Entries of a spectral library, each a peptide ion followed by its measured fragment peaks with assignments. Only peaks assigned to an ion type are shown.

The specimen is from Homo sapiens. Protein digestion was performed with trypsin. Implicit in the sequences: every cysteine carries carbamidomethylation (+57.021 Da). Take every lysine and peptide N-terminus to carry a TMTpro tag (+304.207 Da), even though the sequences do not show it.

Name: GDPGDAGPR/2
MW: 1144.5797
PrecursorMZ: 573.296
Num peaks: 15
112.087 2 immonium R-17
175.118 8 y1
255.144 11 y2-17
270.108 8 DPG internal
272.170 2 y2
312.166 2 y3-17
329.193 3 y3
341.146 3 PGDA internal
383.202 5 y4-17
398.166 2 PGDAG internal
400.229 58 y4
477.262 24 b2
652.303 4 y7-17
669.330 100 y7
746.363 8 b5
Probability correct: 99%